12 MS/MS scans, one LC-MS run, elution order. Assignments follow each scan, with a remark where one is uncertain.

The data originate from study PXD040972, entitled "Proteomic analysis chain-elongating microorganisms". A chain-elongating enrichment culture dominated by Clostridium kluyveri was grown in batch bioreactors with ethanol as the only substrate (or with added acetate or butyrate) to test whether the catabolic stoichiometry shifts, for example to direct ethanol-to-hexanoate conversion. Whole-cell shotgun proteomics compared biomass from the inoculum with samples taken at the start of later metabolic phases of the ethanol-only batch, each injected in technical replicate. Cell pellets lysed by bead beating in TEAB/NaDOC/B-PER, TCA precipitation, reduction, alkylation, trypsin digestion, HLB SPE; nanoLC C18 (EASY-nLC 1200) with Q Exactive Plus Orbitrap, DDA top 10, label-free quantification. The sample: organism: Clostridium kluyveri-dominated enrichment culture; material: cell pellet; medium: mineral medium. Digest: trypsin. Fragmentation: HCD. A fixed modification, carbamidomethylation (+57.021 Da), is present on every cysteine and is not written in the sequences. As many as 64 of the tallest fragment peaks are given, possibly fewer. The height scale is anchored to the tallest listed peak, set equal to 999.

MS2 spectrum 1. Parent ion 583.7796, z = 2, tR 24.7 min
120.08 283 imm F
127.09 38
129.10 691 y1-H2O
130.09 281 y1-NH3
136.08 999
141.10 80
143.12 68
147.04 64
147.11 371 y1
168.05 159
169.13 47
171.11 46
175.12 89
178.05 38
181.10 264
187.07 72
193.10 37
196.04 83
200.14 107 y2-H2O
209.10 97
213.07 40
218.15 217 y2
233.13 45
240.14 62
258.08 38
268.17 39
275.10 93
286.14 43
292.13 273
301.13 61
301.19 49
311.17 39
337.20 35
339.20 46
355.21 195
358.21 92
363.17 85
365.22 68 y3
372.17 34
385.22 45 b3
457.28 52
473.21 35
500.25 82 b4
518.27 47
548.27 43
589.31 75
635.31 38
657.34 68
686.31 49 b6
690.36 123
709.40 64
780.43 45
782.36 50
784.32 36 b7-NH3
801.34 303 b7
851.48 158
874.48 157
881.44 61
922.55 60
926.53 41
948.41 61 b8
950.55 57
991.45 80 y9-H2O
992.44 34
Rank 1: RLDDGEDFAK with an M+1 precursor (0.99)
Elemental formula: C49H76N14O19
Bonds covered: 6 of 9
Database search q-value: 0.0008
Measured neutral mass: 1165.545 Da (M+1 peak)

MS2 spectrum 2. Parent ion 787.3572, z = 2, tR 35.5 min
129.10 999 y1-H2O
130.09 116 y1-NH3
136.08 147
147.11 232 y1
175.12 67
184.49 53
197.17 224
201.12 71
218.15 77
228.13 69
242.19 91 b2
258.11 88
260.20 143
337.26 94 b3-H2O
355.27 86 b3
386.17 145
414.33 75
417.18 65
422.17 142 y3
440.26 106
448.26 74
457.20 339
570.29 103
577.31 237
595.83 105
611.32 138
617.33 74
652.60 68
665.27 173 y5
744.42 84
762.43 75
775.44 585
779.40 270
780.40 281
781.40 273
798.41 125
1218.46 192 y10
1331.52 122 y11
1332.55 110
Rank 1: KLIGDDEHGWCDK with an M+1 precursor (0.85)
Elemental formula: C67H101N19O23S
Bonds covered: 5 of 12
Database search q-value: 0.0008
Measured neutral mass: 1572.700 Da (M+1 peak)

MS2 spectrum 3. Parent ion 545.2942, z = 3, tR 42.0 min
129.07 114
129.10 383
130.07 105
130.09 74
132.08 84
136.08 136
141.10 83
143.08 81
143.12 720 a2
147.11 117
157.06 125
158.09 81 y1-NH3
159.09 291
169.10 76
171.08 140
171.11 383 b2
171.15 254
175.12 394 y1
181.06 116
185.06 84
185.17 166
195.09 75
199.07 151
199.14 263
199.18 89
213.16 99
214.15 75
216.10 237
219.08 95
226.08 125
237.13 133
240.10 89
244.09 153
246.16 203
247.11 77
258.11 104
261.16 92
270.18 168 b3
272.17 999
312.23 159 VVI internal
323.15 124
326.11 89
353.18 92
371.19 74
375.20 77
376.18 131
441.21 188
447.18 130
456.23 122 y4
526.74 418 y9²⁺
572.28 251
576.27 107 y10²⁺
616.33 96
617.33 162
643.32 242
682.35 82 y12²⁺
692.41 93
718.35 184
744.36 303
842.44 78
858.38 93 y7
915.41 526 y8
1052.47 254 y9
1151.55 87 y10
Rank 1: AVVVIVHGLCEHSGR with an M+1 precursor (0.99)
Elemental formula: C70H117N23O20S
Bonds covered: 8 of 14
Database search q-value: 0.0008
Measured neutral mass: 1632.861 Da (M+1 peak)

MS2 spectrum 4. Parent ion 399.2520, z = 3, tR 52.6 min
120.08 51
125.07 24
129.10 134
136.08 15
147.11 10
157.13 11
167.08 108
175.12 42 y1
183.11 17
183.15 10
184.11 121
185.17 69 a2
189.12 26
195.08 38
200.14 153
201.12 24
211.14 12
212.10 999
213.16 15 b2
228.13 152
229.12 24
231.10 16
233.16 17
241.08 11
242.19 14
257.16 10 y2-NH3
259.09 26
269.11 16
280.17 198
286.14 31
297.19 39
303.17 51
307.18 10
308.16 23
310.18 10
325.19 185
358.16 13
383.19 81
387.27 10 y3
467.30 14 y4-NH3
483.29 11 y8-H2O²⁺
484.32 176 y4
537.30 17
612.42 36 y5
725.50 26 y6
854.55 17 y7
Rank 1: LVEELKPLVR (0.90)
Elemental formula: C55H98N14O15
Bonds covered: 7 of 9
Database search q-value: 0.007
Measured neutral mass: 1194.734 Da

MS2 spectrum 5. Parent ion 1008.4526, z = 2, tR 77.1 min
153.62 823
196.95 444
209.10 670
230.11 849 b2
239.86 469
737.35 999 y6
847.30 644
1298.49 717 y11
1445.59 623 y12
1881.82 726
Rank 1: QTVIQFDSDEDQAAEYR with an M+1 precursor (0.90)
Elemental formula: C85H127N23O34
Bonds covered: 4 of 16
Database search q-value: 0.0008
Measured neutral mass: 2014.891 Da (M+1 peak)

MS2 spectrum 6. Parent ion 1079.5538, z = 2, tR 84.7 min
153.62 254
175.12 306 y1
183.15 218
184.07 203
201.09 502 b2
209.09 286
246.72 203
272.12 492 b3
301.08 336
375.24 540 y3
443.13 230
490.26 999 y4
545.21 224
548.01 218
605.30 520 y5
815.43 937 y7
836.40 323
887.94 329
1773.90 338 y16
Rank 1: AEAIGPICQGFAKPIN[Deamidated]DLSR (0.90)
Elemental formula: C94H152N26O30S
Bonds covered: 8 of 19
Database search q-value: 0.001
Measured neutral mass: 2157.093 Da

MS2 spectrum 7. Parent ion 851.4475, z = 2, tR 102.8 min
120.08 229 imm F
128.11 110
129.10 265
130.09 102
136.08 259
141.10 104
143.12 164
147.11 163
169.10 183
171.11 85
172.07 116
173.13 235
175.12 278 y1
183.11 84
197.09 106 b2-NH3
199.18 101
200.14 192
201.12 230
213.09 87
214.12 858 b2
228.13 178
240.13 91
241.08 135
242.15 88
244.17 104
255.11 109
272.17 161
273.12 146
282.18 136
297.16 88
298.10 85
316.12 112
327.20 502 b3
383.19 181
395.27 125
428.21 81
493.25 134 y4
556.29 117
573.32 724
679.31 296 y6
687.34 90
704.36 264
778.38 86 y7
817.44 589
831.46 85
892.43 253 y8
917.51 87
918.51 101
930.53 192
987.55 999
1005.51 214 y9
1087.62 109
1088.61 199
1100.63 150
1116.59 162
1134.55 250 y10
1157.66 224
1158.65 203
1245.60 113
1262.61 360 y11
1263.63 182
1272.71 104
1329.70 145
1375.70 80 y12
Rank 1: VNLIQEINVGEGNFR (0.99)
Elemental formula: C74H120N22O24
Bonds covered: 10 of 14
Measured neutral mass: 1700.880 Da

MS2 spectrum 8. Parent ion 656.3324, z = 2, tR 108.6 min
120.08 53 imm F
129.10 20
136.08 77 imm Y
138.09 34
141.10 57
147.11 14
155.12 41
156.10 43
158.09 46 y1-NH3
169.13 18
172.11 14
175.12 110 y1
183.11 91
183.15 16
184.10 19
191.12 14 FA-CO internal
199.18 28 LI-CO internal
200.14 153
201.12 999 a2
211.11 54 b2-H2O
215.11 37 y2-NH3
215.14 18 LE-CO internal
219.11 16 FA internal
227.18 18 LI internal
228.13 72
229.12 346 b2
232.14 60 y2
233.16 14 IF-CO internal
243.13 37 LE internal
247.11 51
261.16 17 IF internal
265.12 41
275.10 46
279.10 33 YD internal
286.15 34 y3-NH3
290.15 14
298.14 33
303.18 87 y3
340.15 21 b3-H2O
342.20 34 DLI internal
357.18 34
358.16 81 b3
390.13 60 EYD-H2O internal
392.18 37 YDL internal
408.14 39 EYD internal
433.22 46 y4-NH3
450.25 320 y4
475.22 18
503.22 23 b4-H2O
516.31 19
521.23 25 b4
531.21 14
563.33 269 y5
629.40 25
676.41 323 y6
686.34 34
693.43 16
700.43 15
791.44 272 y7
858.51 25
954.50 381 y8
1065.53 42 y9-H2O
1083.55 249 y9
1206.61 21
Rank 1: N[Deamidated]LEYDLIFAGR (0.98)
Elemental formula: C60H90N14O19
Bonds covered: 9 of 10
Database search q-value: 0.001
Measured neutral mass: 1310.650 Da

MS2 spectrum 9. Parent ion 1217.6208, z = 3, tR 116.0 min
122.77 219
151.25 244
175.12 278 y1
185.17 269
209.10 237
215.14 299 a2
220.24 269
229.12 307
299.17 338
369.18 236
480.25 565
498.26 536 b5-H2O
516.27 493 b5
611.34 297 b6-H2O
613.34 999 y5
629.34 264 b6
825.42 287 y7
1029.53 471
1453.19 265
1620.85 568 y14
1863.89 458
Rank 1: ELTTAIISTVTEEGFPHAMPVHLMFAPDHSTIR with an M+2 precursor (0.60)
Measured neutral mass: 3649.841 Da (M+2 peak)

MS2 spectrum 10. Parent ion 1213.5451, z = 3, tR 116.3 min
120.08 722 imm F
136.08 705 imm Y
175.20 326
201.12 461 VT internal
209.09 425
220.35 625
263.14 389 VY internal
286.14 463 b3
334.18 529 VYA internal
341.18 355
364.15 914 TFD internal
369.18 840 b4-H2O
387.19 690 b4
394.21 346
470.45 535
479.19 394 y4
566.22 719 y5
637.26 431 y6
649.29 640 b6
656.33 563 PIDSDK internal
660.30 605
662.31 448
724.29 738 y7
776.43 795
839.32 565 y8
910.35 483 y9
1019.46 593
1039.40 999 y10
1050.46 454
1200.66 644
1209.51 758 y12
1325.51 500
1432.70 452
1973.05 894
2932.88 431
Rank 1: ADVTFDLPIDSDKVYASDFTLN[Deamidated]GIEADSASCDGK with an M+1 precursor (0.85)
Elemental formula: C156H237N37O61S
Bonds covered: 11 of 33
Measured neutral mass: 3637.613 Da (M+1 peak)

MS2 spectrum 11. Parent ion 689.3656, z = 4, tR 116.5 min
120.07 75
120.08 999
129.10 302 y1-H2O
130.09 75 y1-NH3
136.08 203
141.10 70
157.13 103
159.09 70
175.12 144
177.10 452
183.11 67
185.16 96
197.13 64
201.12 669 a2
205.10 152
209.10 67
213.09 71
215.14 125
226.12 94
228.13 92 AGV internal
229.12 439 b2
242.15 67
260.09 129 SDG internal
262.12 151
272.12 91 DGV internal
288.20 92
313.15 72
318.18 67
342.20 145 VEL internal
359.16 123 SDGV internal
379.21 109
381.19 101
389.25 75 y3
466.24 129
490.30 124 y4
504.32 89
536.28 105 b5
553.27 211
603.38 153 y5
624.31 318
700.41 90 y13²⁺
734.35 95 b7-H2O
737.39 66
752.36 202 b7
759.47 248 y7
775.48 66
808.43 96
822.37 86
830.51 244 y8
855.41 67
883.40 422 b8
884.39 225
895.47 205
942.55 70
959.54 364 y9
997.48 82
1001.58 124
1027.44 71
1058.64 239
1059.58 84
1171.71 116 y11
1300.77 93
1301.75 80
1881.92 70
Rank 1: DLGIHSEMISDGVVELVEAGVITNKK with an M+1 precursor (0.99)
Elemental formula: C119H201N31O41S
Bonds covered: 12 of 25
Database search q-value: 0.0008
Measured neutral mass: 2753.433 Da (M+1 peak)

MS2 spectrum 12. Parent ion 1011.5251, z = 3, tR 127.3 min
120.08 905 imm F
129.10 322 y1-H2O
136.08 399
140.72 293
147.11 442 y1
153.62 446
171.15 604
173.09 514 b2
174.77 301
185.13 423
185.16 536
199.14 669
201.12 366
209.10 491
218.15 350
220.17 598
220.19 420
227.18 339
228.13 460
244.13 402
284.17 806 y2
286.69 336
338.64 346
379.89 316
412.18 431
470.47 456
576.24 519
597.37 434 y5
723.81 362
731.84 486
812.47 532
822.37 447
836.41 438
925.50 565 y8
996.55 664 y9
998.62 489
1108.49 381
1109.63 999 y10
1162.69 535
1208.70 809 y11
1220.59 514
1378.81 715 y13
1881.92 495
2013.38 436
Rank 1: TAPTM[Oxidation]TEFVGTAGGDTVGLVIANVDSLLHK with an M+2 precursor (0.90)
Elemental formula: C132H216N34O45S
Bonds covered: 9 of 29
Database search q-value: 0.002
Measured neutral mass: 3031.553 Da (M+2 peak)